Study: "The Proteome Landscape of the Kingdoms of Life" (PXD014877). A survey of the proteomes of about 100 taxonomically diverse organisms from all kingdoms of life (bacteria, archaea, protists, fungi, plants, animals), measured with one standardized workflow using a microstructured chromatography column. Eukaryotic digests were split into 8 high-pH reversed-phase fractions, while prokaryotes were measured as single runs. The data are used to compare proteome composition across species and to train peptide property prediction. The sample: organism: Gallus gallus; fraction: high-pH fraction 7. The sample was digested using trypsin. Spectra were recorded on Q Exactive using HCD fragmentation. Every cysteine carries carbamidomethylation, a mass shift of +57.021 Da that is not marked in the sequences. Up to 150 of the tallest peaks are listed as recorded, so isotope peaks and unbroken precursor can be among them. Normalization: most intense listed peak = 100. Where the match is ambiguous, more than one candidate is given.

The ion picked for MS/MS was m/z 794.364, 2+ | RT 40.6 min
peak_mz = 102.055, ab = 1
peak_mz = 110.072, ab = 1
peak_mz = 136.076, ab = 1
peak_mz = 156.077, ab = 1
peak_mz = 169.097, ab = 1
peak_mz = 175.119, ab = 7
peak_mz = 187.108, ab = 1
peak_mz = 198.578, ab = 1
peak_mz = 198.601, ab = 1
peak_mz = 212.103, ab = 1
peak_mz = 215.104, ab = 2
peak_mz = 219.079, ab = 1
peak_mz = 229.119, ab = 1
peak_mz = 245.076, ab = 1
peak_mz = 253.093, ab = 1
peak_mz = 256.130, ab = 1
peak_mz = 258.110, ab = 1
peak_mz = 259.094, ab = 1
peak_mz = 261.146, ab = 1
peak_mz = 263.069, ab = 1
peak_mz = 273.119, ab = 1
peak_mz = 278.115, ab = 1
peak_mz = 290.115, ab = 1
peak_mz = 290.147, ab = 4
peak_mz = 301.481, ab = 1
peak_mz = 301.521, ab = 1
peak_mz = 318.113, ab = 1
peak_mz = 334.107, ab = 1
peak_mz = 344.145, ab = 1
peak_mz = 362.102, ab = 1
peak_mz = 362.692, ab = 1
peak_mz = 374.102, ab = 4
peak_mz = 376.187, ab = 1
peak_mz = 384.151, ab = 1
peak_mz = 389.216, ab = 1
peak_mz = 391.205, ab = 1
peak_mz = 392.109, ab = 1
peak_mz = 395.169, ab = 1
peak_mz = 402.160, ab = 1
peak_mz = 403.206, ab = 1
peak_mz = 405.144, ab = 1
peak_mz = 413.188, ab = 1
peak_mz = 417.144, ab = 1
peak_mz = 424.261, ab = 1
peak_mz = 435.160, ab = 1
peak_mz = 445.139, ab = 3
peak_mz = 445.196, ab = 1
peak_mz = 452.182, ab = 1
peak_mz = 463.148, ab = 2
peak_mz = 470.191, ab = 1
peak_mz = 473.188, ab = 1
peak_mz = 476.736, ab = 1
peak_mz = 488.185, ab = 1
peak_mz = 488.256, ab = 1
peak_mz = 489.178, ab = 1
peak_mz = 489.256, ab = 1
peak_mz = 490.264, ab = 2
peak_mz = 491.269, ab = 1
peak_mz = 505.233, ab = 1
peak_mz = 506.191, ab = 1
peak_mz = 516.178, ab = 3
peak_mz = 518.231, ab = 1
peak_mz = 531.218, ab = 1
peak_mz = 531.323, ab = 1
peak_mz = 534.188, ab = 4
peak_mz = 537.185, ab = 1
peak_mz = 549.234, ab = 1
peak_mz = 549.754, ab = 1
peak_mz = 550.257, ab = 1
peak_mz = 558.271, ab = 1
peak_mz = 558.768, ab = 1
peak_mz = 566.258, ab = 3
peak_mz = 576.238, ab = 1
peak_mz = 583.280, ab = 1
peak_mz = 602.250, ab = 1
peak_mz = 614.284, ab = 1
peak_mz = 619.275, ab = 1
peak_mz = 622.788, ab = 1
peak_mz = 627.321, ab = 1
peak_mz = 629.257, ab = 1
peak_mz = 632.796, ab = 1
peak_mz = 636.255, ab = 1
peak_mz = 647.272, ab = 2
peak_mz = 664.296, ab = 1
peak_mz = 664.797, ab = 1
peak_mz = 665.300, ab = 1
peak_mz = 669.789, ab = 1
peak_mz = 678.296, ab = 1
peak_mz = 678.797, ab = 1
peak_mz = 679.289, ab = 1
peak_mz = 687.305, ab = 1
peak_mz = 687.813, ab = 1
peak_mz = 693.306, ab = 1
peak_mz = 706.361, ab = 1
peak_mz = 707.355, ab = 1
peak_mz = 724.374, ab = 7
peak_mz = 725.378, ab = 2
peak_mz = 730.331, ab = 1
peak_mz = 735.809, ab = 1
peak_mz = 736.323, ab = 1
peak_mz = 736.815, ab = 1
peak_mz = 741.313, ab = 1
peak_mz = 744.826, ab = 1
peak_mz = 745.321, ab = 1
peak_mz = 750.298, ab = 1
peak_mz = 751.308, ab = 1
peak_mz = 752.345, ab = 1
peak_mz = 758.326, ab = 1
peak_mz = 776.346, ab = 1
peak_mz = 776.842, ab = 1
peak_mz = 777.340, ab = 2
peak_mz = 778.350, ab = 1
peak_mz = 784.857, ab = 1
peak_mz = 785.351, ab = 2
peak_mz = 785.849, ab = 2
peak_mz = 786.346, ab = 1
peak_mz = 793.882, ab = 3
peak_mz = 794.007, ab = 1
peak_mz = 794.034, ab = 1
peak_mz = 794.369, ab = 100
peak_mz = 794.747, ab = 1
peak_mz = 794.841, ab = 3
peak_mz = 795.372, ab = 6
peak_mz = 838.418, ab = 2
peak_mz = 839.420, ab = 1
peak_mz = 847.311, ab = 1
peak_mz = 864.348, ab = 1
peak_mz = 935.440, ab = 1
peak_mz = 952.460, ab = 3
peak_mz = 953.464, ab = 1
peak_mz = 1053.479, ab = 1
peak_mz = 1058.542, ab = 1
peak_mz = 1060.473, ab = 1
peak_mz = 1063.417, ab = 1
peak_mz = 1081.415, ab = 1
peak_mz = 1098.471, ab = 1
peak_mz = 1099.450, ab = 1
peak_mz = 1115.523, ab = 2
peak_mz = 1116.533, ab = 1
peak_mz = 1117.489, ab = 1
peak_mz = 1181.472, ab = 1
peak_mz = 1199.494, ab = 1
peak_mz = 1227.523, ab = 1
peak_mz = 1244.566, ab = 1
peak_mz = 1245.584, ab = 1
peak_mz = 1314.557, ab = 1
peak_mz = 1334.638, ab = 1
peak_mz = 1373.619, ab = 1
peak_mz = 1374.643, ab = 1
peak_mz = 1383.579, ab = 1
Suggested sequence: VDEEYNNPHTVDR
Probability: 90%
PTMs: none
Calculated monoisotopic mass: 1586.6961 Da
Backbone bonds with an ion: 12 of 12
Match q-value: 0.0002
From protein: Phosphorylase b kinase regulatory subunit (PHKA1, A0A8V0YVG5)
Taxon: Gallus gallus
Order taken from the database: none
Fragment ions:
102.055	imm E
110.072	imm H
136.076	imm Y
175.119	y(1)
187.108	a(2)
212.103	int NP
215.104	b(2)
245.076	int DE
259.094	int EE
273.119	y(2)-NH3
278.115	int YN
290.147	y(2)
344.145	b(3)
362.692	y(6)++
389.216	y(3)
445.196	a(4)
473.188	b(4)
476.736	y(8)++
490.264	y(4)
491.269	y(4) M+1
537.185	int DEEY
549.754	y(9)-NH3++
558.271	y(9)++
558.768	y(9)++ M+1
614.284	y(10)-NH3++
622.788	y(10)++
627.321	y(5)
636.255	b(5)
678.296	y(11)-H2O++
678.797	y(11)-NH3++
687.305	y(11)++
687.813	y(11)++ M+1
706.361	y(6)-H2O
707.355	y(6)-NH3
724.374	y(6)
725.378	y(6) M+1
735.809	y(12)-H2O++
744.826	y(12)++
745.321	y(12)++ M+1
750.298	b(6)
751.308	b(6) M+1
785.351	p-H2O++
785.849	p-H2O++ M+1
786.346	p-H2O++ M+2
838.418	y(7)
839.420	y(7) M+1
847.311	b(7)-NH3
864.348	b(7)
935.440	y(8)-NH3
952.460	y(8)
953.464	y(8) M+1
1081.415	b(9)-NH3
1115.523	y(9)
1116.533	y(9) M+1
1181.472	b(10)-H2O
1199.494	b(10)
1244.566	y(10)
1373.619	y(11)